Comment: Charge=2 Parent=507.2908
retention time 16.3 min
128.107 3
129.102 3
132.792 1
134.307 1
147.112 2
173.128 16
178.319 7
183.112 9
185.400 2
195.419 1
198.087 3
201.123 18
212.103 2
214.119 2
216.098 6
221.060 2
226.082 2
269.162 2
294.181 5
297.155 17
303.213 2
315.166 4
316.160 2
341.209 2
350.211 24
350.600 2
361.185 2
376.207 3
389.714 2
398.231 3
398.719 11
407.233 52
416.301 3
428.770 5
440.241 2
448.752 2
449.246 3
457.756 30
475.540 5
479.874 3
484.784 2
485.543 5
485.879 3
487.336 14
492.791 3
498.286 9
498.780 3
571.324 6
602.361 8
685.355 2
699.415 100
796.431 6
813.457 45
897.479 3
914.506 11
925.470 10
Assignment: VTNPDAIRK
Confidence in the match: 99%
Other candidates: none in contention
Formula: C43H76N14O14; Theoretical neutral mass: 1012.5665 Da; Mass error: +0.5 ppm; Intensity explained: 83%; Neutral mass: 1012.567 Da; Order not shown by the fragments: none
Peak labels:
- 147.112: y1
- 303.213: y2
- 416.301: y3
- 487.336: y4
- 602.361: y5
- 699.415: y6
- 350.211: y6^2
- 813.457: y7
- 407.233: y7^2
- 914.506: y8
- 457.756: y8^2
- 201.123: b2
- 315.166: b3
- 129.102: y1-H2O
- 341.209: y6-H2O^2
- 796.431: y7-NH3
- 398.231: y7-H2O^2
- 398.719: y7-NH3^2
- 897.479: y8-NH3
- 448.752: y8-H2O^2
- 449.246: y8-NH3^2
- 183.112: b2-H2O
- 297.155: b3-H2O
- 173.128: a2
- 498.286: prec-H2O^2
- 498.780: prec-NH3^2
- 198.087: internal TN-H2O
- 212.103: internal NP
- 216.098: internal TN

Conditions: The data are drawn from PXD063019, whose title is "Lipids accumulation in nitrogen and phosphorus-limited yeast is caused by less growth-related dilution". The study's record names Yarrowia lipolytica and Rhodotorula toruloides. Experimental condition: strain: IFO0880; material: cells; method: label-free data-dependent acquisition, Orbitrap Fusion Lumos. Proteolysis was carried out with trypsin. Fragment ions were generated by HCD.